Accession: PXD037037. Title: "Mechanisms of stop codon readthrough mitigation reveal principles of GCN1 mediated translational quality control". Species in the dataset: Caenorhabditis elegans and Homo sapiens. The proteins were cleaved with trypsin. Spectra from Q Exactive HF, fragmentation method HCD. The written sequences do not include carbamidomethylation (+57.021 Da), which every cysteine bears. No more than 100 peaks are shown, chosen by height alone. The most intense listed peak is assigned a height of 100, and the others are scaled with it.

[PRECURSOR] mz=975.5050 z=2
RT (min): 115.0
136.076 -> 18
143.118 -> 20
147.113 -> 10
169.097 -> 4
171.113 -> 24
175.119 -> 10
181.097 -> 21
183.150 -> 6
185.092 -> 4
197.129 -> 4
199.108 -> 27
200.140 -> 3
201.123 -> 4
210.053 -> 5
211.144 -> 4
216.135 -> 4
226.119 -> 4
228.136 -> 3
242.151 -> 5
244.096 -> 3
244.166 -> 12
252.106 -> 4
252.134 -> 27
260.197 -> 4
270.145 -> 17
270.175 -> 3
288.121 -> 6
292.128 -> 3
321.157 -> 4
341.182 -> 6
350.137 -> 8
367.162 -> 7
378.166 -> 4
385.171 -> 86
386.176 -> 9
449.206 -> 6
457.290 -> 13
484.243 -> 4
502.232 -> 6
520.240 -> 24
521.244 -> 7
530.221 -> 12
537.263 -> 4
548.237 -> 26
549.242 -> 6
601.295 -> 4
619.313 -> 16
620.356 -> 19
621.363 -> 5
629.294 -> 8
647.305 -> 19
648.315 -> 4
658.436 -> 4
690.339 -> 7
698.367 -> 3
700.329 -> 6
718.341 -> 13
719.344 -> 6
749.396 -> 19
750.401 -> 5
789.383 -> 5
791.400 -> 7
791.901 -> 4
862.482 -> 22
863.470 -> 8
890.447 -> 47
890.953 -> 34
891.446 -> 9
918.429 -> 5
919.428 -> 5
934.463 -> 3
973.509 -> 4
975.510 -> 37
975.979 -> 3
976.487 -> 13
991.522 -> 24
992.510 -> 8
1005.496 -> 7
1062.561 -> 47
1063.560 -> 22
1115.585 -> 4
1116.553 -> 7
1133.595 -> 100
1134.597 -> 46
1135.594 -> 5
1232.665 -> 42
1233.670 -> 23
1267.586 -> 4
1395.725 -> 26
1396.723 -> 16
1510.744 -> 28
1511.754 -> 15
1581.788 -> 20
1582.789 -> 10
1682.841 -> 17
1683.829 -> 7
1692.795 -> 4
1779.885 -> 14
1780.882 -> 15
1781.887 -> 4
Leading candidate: AVPTADYVAAEIEYGRPK (very strong, 99%)
Mods: none | Error: +3.1 ppm | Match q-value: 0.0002 | Precursor neutral mass: 1948.995 Da | Order not shown by the fragments: A1-V2, G15-R16
Labelled peaks:
y_1	147.113
y_2	244.166
y_4	457.290
y_5	620.356
y_6	749.396
y_7	862.482
y_8	991.522
y_9	1062.561
y_10	1133.595
y_11	1232.665
y_12	1395.725
y_12^2	698.367
y_13	1510.744
y_14	1581.788
y_14^2	791.400
y_15	1682.841
y_16	1779.885
y_16^2	890.447
b_2	171.113
b_7	718.341
y_8-18	973.509
y_10-18	1115.585
b_6-18	537.263
b_7-18	700.329
a_2	143.118
p^2	975.510
internal PT-18	181.097
internal VP	197.129
internal PT	199.108
internal VAA	242.151
internal PTA-18	252.134
internal PTA	270.145
internal TAD	288.121
internal ADY	350.137
internal DYV	378.166
internal PTAD	385.171
internal ADYV	449.206
internal PTADY	548.237
internal PTADYV	647.305
imm. Y	136.076
internal PTAD isotope	386.176
internal PTADY isotope	549.242
y_5 isotope	621.363
b_7 isotope	719.344
y_6 isotope	750.401
y_14^2 isotope	791.901
y_16^2 isotope	890.953
y_16^2 2nd isotope	891.446
y_9 isotope	1063.560
y_10 isotope	1134.597
y_10 2nd isotope	1135.594
y_11 isotope	1233.670
y_12 isotope	1396.723
y_13 isotope	1511.754
y_14 isotope	1582.789
y_16 isotope	1780.882
y_16 2nd isotope	1781.887